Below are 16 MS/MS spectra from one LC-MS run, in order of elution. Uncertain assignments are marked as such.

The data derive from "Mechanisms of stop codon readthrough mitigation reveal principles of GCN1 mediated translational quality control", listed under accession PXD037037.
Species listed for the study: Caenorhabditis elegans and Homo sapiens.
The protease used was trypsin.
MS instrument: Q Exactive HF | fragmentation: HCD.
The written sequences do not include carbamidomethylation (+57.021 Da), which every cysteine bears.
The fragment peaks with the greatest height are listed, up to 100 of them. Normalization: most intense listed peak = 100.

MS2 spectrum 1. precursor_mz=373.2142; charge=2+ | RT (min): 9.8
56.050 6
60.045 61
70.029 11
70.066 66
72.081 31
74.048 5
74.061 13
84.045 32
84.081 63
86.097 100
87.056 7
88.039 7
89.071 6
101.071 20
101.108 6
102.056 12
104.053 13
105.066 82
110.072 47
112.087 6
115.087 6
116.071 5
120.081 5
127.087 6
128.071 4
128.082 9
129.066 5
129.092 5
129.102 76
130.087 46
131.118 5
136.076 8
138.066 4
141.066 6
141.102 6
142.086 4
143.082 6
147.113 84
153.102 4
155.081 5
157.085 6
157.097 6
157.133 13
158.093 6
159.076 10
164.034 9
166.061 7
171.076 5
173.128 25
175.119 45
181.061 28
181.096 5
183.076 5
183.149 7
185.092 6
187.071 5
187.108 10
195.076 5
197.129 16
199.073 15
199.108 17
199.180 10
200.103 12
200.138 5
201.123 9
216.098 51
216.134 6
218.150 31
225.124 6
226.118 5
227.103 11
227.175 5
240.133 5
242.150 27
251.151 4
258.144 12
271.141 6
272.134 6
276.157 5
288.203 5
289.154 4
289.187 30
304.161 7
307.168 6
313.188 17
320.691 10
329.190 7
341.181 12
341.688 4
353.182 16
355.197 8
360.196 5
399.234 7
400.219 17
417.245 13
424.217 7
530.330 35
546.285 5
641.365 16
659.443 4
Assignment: SQLQAAK
Estimated confidence: fairly high, 90%
Share of listed intensity explained: 46%
Protein's organism: Caenorhabditis elegans
Matched peaks: 147.113 [y1]; 218.150 [y2]; 289.187 [y3]; 417.245 [y4]; 530.330 [y5]; 216.098 [b2]; 129.102 [y1-H2O]; 130.087 [y1-NH3]; 200.138 [y2-H2O]; 201.123 [y2-NH3]; 399.234 [y4-H2O]; 400.219 [y4-NH3]; 641.365 [y6-NH3]; 199.073 [b2-NH3]; 60.045 [a1]; 271.141 [int. QAA]; 313.188 [int. LQA]; 84.045 [Q-NH3 immonium]; 84.081 [K-NH3 immonium]; 86.097 [L/I immonium]; 101.071 [Q immonium]; 101.108 [K immonium]

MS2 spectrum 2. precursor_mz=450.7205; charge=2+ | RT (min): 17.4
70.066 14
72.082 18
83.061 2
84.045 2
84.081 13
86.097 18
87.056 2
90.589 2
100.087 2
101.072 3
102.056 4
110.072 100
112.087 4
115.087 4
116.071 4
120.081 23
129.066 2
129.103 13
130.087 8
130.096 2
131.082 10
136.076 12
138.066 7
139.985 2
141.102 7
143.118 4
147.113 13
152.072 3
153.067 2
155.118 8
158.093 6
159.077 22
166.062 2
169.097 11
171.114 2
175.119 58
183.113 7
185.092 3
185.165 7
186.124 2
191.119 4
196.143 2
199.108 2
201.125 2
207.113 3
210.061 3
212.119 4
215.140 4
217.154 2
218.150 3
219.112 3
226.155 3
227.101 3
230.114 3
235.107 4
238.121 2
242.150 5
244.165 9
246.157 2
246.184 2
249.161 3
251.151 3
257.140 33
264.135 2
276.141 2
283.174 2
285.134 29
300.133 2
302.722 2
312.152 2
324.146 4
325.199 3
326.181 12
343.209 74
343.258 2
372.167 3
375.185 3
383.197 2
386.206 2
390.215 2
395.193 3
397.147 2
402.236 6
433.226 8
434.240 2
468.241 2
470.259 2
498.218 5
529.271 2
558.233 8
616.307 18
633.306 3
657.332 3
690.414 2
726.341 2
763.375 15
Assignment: HFSQEPR
Estimated confidence: very low, 30%
Matched peaks: 175.119 [y1]; 529.271 [y4]; 616.307 [y5]; 763.375 [y6]; 285.134 [b2]; 372.167 [b3]; 158.093 [y1-NH3]; 257.140 [a2]; 70.066 [P immonium]; 84.045 [E-H2O immonium]; 101.072 [Q immonium]; 102.056 [E immonium]; 110.072 [H immonium]; 112.087 [R-NH3 immonium]; 120.081 [F immonium]

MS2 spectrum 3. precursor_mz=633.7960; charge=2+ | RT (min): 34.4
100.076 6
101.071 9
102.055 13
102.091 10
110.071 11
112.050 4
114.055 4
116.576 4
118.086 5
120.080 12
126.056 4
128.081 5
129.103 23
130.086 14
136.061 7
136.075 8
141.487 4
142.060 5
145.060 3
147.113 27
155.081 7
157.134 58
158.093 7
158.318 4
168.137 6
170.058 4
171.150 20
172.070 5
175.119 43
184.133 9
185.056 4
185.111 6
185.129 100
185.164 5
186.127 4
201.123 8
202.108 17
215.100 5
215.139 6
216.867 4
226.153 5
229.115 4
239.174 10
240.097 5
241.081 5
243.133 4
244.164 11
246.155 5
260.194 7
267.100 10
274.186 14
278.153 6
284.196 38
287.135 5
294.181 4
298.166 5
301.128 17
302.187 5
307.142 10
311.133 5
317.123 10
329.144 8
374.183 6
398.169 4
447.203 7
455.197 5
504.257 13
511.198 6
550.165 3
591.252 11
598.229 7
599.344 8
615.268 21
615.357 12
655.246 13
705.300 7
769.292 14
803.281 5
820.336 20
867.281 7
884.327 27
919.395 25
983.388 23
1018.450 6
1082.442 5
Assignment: unidentified

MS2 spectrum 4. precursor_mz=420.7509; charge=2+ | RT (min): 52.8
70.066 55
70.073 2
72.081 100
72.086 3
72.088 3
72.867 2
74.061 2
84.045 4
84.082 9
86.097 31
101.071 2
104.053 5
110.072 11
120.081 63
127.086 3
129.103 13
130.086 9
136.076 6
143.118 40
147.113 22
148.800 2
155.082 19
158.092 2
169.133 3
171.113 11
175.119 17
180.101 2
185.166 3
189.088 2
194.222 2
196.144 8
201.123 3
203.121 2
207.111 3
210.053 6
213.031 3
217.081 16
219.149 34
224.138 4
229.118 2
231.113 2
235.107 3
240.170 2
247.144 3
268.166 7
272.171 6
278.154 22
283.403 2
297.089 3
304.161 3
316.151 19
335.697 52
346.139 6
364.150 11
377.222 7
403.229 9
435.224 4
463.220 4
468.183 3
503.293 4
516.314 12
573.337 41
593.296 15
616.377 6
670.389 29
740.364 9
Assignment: AVPGLVER
Estimated confidence: fairly high, 90%
Share of listed intensity explained: 54%
Matched peaks: 175.119 [y1]; 304.161 [y2]; 403.229 [y3]; 516.314 [y4]; 573.337 [y5]; 670.389 [y6]; 335.697 [y6^2]; 171.113 [b2]; 268.166 [b3]; 158.092 [y1-NH3]; 143.118 [a2]; 240.170 [a3]; 127.086 [int. PG-CO]; 155.082 [int. PG]; 201.123 [int. VE-CO]; 229.118 [int. VE]; 70.066 [P immonium]; 72.081 [V immonium]; 84.045 [E-H2O immonium]; 86.097 [L/I immonium]

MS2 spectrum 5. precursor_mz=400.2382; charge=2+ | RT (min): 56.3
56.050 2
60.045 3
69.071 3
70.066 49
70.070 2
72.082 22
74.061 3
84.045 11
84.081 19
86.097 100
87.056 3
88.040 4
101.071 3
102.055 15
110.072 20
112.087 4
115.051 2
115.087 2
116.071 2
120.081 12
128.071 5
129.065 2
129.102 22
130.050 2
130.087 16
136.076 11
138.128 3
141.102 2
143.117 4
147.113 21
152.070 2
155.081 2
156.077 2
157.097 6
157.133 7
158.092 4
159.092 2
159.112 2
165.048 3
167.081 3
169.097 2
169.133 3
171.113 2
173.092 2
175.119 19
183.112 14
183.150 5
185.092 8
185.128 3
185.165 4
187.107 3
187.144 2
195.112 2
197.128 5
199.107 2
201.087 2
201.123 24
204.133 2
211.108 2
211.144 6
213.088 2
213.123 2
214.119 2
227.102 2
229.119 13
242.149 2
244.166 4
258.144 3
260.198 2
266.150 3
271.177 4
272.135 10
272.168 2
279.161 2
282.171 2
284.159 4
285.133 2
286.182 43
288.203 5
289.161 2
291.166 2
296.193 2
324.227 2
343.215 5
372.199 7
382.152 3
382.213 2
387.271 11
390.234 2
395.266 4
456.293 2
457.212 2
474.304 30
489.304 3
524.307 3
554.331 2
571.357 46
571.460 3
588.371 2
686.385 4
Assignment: IDPSVIR
Estimated confidence: low, 45%
Other candidates: IDPSVLR - low, 45%
These differ only by I and L, which have the same mass.
Matched peaks (best match): 175.119 [y1]; 288.203 [y2]; 387.271 [y3]; 474.304 [y4]; 571.357 [y5]; 286.182 [y5^2]; 686.385 [y6]; 229.119 [b2]; 158.092 [y1-NH3]; 271.177 [y2-NH3]; 456.293 [y4-H2O]; 554.331 [y5-NH3]; 211.108 [b2-H2O]; 201.123 [a2]; 157.097 [int. PS-CO]; 159.112 [int. SV-CO]; 167.081 [int. PS-H2O]; 169.097 [int. SV-H2O]; 185.092 [int. PS]; 187.107 [int. SV]; 213.088 [int. DP]; 266.150 [int. PSV-H2O]; 284.159 [int. PSV]; 60.045 [S immonium]; 70.066 [P immonium]; 72.082 [V immonium]; 86.097 [L/I immonium]; 88.040 [D immonium]; 112.087 [R-NH3 immonium]

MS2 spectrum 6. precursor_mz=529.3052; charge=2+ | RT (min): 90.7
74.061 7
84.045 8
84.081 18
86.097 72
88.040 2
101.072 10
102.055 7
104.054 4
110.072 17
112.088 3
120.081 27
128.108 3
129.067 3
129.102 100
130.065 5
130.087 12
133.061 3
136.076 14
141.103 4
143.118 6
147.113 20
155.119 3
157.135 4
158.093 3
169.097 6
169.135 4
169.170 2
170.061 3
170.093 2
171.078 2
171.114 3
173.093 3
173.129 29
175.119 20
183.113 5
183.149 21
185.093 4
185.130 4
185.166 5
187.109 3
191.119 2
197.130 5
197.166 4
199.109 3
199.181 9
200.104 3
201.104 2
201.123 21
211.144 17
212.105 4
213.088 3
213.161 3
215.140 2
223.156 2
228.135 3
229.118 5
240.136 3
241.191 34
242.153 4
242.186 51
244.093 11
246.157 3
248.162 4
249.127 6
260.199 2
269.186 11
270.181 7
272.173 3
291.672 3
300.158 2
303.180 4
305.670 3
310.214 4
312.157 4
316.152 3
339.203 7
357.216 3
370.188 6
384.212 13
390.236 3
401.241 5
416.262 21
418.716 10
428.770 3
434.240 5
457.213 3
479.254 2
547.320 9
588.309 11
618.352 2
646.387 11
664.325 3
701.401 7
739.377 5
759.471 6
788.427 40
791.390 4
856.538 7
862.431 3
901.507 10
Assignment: no confident match

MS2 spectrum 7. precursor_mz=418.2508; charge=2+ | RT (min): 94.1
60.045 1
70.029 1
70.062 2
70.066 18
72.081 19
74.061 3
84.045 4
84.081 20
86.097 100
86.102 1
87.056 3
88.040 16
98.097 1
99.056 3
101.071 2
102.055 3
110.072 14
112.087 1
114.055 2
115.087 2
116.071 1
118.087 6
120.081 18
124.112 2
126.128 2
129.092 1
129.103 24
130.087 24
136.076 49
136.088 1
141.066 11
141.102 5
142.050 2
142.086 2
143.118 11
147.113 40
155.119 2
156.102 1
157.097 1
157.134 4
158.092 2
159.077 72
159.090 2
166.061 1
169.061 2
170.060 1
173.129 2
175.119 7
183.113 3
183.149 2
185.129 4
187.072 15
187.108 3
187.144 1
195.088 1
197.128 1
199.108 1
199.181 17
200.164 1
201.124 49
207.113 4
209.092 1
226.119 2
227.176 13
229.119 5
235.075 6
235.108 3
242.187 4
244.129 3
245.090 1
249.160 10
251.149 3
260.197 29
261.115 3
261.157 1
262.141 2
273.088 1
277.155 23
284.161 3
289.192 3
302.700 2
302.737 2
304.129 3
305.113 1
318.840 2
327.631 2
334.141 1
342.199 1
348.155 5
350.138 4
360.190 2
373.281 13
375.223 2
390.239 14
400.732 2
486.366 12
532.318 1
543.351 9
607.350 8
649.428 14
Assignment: GEYLLLK
Estimated confidence: low, 55%
Matched peaks: 147.113 [y1]; 260.197 [y2]; 373.281 [y3]; 486.366 [y4]; 649.428 [y5]; 187.072 [b2]; 350.138 [b3]; 129.103 [y1-H2O]; 130.087 [y1-NH3]; 242.187 [y2-H2O]; 169.061 [b2-H2O]; 159.077 [a2]; 199.181 [int. LL-CO]; 227.176 [int. LL]; 249.160 [int. YL-CO]; 277.155 [int. YL]; 390.239 [int. YLL]; 84.045 [E-H2O immonium]; 84.081 [K-NH3 immonium]; 86.097 [L/I immonium]; 102.055 [E immonium]; 136.076 [Y immonium]

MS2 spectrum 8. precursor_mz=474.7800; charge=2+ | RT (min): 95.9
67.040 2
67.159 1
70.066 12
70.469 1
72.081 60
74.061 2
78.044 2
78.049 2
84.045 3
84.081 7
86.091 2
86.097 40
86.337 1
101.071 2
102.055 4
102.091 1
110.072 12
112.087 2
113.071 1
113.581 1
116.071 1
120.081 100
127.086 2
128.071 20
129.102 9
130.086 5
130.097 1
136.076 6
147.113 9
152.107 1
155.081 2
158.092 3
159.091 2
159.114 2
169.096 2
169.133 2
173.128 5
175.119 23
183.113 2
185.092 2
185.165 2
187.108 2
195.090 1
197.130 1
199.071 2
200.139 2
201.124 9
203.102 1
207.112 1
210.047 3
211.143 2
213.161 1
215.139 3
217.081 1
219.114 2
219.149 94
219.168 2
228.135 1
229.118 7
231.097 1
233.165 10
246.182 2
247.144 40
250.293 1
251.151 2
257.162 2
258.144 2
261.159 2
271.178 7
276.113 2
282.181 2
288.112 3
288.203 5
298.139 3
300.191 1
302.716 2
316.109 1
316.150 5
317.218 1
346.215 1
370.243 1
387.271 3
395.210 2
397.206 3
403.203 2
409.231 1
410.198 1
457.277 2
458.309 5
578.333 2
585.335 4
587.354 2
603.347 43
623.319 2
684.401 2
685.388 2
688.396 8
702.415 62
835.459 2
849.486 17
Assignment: VFVESVLR
Estimated confidence: fairly high, 85%
Share of listed intensity explained: 74%
Matched peaks: 175.119 [y1]; 288.203 [y2]; 387.271 [y3]; 603.347 [y5]; 702.415 [y6]; 849.486 [y7]; 247.144 [b2]; 346.215 [b3]; 158.092 [y1-NH3]; 271.178 [y2-NH3]; 370.243 [y3-NH3]; 457.277 [y4-NH3]; 585.335 [y5-H2O]; 684.401 [y6-H2O]; 685.388 [y6-NH3]; 219.149 [a2]; 159.114 [int. SV-CO]; 169.096 [int. SV-H2O]; 185.165 [int. VL-CO]; 187.108 [int. SV]; 199.071 [int. ES-H2O]; 201.124 [int. VE-CO]; 213.161 [int. VL]; 217.081 [int. ES]; 229.118 [int. VE]; 282.181 [int. SVL-H2O]; 298.139 [int. VES-H2O]; 300.191 [int. SVL]; 316.150 [int. VES]; 72.081 [V immonium]; 84.045 [E-H2O immonium]; 86.097 [L/I immonium]; 102.055 [E immonium]; 112.087 [R-NH3 immonium]; 120.081 [F immonium]

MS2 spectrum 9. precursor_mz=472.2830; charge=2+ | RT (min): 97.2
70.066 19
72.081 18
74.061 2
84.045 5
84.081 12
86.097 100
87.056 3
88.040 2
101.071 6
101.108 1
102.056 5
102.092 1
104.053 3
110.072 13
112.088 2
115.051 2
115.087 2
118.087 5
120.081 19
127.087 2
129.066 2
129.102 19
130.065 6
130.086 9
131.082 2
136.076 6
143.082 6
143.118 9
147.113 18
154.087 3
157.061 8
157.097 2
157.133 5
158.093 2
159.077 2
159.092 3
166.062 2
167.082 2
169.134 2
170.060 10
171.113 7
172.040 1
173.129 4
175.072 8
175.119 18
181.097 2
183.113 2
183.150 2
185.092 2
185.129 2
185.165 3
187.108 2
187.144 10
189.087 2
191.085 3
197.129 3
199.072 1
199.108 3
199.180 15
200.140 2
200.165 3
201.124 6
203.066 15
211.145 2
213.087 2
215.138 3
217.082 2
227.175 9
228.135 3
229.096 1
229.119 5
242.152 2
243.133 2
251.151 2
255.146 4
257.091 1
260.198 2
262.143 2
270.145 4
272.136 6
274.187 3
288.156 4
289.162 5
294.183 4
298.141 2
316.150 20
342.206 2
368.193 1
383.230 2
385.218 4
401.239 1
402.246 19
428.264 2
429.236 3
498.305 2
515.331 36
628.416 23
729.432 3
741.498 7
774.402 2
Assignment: SDLLILNR
Estimated confidence: fairly high, 95%
Share of listed intensity explained: 49%
Protein's organism: Caenorhabditis elegans
Matched peaks: 175.119 [y1]; 289.162 [y2]; 402.246 [y3]; 515.331 [y4]; 628.416 [y5]; 741.498 [y6]; 203.066 [b2]; 316.150 [b3]; 429.236 [b4]; 158.093 [y1-NH3]; 272.136 [y2-NH3]; 385.218 [y3-NH3]; 498.305 [y4-NH3]; 298.141 [b3-H2O]; 175.072 [a2]; 288.156 [a3]; 401.239 [a4]; 199.180 [int. LL-CO]; 200.140 [int. LN-CO]; 201.124 [int. DL-CO]; 227.175 [int. LL]; 228.135 [int. LN]; 229.119 [int. DL]; 86.097 [L/I immonium]; 87.056 [N immonium]; 88.040 [D immonium]; 112.088 [R-NH3 immonium]

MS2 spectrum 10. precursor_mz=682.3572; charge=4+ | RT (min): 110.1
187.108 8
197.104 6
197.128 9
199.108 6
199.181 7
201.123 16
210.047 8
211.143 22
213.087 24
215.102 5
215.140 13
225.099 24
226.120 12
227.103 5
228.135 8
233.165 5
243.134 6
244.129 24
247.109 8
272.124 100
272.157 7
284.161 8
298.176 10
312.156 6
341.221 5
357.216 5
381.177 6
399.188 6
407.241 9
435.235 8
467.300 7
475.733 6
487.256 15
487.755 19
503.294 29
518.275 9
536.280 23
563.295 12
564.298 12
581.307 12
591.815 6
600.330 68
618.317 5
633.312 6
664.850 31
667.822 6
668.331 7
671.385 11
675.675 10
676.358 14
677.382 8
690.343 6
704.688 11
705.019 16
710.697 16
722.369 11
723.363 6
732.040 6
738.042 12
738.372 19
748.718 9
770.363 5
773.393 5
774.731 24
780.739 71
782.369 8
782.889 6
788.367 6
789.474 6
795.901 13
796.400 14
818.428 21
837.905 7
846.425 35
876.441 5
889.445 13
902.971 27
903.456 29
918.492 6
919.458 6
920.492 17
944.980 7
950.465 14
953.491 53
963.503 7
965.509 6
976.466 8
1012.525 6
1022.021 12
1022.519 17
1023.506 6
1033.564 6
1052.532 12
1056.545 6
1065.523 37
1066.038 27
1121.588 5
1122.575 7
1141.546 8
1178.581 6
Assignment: unassigned

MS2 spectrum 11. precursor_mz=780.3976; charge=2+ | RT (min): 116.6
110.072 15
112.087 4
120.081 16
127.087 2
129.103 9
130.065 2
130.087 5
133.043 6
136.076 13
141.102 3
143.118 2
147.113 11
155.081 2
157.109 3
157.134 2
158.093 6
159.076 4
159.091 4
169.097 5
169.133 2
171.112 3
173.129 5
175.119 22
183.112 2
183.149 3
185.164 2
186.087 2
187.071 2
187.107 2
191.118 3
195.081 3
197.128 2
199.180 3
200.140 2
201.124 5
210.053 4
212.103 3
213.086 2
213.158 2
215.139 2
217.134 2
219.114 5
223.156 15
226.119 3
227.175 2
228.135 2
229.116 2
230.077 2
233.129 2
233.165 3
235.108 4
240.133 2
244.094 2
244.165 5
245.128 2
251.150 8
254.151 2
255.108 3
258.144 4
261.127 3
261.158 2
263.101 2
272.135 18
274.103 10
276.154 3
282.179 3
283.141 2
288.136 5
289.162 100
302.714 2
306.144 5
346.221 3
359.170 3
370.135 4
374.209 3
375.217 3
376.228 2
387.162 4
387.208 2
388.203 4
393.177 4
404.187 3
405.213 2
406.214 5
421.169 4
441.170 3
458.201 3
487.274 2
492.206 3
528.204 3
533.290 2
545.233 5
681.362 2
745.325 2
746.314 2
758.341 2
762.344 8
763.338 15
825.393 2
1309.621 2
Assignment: no confident match

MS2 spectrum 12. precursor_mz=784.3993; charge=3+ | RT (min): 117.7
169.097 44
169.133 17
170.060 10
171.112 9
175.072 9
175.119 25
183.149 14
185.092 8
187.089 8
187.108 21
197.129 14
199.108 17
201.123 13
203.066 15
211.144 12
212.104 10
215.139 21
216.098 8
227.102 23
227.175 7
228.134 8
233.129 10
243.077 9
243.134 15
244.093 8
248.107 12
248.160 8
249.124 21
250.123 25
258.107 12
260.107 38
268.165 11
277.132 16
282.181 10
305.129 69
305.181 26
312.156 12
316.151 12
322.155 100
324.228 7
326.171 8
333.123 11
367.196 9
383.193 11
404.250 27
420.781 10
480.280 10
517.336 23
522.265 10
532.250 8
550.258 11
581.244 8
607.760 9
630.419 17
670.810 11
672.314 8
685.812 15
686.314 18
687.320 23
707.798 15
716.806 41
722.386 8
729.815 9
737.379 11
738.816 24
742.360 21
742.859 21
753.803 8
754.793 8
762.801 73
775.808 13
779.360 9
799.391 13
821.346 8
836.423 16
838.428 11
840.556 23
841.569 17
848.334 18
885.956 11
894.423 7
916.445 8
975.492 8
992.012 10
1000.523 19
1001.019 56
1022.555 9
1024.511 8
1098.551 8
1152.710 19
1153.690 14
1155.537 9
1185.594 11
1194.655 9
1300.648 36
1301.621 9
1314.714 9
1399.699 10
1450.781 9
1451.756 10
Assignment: unassigned

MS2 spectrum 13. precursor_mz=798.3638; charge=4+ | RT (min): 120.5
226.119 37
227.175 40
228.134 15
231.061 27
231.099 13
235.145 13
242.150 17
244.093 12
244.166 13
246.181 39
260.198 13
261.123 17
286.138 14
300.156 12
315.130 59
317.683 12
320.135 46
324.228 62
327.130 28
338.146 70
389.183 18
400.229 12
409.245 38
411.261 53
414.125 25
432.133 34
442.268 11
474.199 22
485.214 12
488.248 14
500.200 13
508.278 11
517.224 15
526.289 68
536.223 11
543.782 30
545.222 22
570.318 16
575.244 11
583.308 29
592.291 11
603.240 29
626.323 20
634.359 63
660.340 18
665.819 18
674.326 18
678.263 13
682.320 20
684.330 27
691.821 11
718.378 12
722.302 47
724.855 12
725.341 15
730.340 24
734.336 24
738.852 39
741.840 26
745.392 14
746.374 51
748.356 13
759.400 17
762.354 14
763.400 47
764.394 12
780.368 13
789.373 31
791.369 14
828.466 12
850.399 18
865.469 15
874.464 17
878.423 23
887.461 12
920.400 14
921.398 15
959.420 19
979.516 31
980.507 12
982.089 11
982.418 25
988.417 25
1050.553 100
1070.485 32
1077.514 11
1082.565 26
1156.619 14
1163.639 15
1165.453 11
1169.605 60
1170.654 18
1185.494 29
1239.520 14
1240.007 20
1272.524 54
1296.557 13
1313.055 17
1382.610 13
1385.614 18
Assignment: no reliable match

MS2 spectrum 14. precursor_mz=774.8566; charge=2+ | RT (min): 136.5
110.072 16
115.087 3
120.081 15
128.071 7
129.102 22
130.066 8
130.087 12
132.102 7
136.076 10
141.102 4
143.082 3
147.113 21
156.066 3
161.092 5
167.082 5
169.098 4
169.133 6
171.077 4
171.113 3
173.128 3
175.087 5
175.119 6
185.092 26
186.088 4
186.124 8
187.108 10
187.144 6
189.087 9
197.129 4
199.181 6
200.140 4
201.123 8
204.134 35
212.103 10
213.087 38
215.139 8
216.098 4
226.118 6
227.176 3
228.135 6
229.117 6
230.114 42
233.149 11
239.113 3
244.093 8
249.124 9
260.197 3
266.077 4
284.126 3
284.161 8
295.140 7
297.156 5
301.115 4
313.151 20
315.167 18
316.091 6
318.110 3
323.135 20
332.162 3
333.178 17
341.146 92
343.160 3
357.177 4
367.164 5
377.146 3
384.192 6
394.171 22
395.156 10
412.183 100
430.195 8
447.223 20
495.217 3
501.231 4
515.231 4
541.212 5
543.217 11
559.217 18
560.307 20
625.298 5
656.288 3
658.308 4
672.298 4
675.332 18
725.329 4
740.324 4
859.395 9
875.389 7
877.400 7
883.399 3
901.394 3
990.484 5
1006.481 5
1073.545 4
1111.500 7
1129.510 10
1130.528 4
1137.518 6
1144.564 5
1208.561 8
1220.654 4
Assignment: no reliable match

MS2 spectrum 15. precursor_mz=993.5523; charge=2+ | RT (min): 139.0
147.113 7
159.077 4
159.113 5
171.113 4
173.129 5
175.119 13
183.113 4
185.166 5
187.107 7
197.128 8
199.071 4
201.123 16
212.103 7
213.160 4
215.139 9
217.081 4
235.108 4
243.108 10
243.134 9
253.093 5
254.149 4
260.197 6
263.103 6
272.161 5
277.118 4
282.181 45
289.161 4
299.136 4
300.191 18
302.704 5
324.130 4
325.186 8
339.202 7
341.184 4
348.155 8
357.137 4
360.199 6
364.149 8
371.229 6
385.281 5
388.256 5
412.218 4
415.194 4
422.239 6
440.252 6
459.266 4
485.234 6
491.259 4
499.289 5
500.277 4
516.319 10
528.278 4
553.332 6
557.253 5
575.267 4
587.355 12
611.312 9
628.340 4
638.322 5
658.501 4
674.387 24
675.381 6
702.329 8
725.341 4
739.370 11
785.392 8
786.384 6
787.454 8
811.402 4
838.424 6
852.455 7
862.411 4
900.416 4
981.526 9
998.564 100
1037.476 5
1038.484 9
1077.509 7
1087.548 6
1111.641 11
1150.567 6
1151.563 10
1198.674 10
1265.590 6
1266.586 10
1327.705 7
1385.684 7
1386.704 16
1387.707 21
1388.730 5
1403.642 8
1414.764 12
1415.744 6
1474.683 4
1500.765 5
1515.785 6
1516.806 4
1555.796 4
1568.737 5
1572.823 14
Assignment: no reliable match

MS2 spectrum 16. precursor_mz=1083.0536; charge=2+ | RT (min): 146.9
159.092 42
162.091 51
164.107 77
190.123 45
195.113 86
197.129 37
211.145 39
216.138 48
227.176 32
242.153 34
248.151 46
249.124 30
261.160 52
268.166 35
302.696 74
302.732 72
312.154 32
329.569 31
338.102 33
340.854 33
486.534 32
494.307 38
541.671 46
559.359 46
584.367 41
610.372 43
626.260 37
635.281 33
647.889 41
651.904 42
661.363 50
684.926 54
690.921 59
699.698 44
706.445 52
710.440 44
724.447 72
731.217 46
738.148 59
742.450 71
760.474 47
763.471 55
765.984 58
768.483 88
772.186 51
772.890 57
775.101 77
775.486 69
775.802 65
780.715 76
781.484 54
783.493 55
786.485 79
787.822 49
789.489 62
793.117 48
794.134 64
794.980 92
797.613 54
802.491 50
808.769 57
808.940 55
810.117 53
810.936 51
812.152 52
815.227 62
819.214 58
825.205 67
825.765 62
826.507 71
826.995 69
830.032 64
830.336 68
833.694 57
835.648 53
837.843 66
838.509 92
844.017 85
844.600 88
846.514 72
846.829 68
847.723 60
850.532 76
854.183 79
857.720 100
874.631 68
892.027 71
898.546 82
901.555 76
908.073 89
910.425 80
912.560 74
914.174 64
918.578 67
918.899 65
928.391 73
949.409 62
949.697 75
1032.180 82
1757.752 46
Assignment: not identified